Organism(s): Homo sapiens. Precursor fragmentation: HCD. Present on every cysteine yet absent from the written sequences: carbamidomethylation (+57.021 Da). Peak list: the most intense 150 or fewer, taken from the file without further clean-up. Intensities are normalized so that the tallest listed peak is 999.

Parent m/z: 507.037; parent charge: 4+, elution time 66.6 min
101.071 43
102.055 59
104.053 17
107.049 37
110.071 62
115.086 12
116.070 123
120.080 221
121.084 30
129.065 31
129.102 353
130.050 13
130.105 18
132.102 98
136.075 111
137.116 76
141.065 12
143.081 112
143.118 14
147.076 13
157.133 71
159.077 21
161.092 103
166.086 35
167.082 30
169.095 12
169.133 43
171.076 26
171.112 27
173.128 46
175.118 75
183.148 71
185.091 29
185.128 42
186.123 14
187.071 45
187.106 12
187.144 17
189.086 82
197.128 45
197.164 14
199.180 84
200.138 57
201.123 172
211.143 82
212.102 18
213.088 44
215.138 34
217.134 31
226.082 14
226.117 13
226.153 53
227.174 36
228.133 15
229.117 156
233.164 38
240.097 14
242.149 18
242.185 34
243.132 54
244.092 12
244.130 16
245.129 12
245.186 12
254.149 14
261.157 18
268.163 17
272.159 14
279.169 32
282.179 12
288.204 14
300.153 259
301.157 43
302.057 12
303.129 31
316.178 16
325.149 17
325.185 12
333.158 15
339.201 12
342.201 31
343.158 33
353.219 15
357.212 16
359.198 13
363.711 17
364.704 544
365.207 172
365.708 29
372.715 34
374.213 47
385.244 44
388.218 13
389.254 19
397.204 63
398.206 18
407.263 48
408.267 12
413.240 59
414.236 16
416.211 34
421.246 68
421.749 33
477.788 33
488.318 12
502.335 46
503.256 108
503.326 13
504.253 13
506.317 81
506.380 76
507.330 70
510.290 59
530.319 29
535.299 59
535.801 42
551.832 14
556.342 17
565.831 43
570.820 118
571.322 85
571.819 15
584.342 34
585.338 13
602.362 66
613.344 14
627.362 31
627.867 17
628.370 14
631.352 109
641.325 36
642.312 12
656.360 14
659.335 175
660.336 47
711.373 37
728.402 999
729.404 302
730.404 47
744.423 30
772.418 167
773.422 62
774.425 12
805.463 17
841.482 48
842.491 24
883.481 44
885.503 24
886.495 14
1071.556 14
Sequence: STNLKDILADLIPKEQAR
Conf.: secure
Modifications: none; Chemical formula: C88H153N25O29; Calculated monoisotopic mass: 2024.1266 Da; Share of listed intensity explained: 63%; Bond coverage: 14 of 17; Source protein: Citrate synthase, mitochondrial (CS, O75390); Residues: 30-47; Taxon: Homo sapiens; Measured neutral mass: 2024.119 Da; Order not shown by the fragments: S1-T2, K5-D6, Q16-A17
Peaks accounted for:
  728.402 y(6)
  364.704 y(6)^2
  729.404 y(6) 13C
  300.153 LAD internal
  659.335 b(6)
  365.207 y(6)^2 13C
  201.123 DI-CO internal
  772.418 b(7)
  229.117 DI internal
  570.820 y(10)^2
  631.352 y(5)
  503.256 y(4)
  161.092 a(2)
  571.322 y(10)^2 13C
  199.180 IL-CO internal
  211.143 IP internal
  189.086 b(2)
  175.118 y(1)
  157.133 LA-CO internal
  183.148 IP-CO internal
  421.246 y(7)^2
  773.422 b(7) 13C
  102.055 imm(E)
  535.299 y(9)^2
  413.240 DILA internal
  200.138 NL-CO internal
  226.153 PK internal
  841.482 y(7)
  374.213 y(3)
  730.404 y(6) 13C2
  660.336 b(6) 13C
  187.071 AD internal
  101.071 imm(Q)
  301.157 LAD internal 13C
  185.128 LA internal
  535.801 y(9)^2 13C
  711.373 y(6)-NH3
  227.174 IL internal
  641.325 b(6)-H2O
  242.185 LK internal
  416.211 b(4)
  477.788 y(8)^2
  421.749 y(7)^2 13C
  303.129 b(3)
  627.362 y(11)^2
  342.201 DIL internal
  744.423 a(7)
  365.708 y(6)^2 13C2
  171.076 b(2)-H2O
  842.491 y(7) 13C
  885.503 b(8)
  159.077 AD-CO internal
  627.867 y(11)^2 13C
  805.463 y(14)^2
  357.212 LKD internal
  316.178 y(5)^2
  244.130 KD internal
  571.819 y(10)^2 13C2
  228.133 NL internal
  613.344 y(5)-H2O
  628.370 y(11)^2 13C2
  1071.556 b(10)
  388.218 a(4)
  642.312 b(6)-NH3
  774.425 b(7) 13C2